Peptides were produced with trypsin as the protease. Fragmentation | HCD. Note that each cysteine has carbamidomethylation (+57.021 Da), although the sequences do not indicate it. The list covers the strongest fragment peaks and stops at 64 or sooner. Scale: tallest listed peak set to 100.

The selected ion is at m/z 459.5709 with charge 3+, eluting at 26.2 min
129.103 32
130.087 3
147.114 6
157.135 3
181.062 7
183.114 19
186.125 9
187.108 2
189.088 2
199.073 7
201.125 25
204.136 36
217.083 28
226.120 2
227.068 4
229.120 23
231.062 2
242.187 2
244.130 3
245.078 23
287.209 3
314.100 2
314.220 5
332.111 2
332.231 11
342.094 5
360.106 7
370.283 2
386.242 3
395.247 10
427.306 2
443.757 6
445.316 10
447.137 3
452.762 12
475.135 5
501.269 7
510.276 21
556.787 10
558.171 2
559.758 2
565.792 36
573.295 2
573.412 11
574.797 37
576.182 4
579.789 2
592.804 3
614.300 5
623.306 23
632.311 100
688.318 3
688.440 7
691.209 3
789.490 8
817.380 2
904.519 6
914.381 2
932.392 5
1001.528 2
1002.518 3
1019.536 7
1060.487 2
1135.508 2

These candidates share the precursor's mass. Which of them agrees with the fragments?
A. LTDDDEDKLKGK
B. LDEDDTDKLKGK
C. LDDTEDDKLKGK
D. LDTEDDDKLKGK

Option: B; peptide: LDEDDTDKLKGK.

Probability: 99%
Interpreted peaks:
* 129.103 = y1-H2O
* 130.087 = y1-NH3
* 147.114 = y1
* 186.125 = y2-H2O
* 187.108 = y2-NH3
* 189.088 = int DT-CO
* 199.073 = int DT-H2O
* 201.125 = a2
* 204.136 = y2
* 217.083 = int DT
* 227.068 = int DE-H2O
* 229.120 = b2
* 231.062 = int DD
* 242.187 = int KL
* 244.130 = int DK
* 245.078 = int DE
* 287.209 = y5++
* 314.100 = int DDT-H2O
* 314.220 = y3-H2O
* 332.111 = int DDT
* 332.231 = y3
* 342.094 = int DED-H2O
* 360.106 = int DED
* 370.283 = int KLK
* 386.242 = y7-H2O++
* 395.247 = y7++
* 427.306 = y4-H2O
* 443.757 = y8-H2O++
* 445.316 = y4
* 447.137 = int DDTD
* 452.762 = y8++
* 475.135 = int DEDD
* 501.269 = y9-H2O++
* 510.276 = y9++
* 565.792 = y10-H2O++
* 573.412 = y5
* 574.797 = y10++
* 623.306 = y11-H2O++
* 632.311 = y11++
* 688.440 = y6
* 789.490 = y7
* 904.519 = y8
* 914.381 = b8-H2O
* 932.392 = b8
* 1001.528 = y9-H2O
* 1002.518 = y9-NH3
* 1019.536 = y9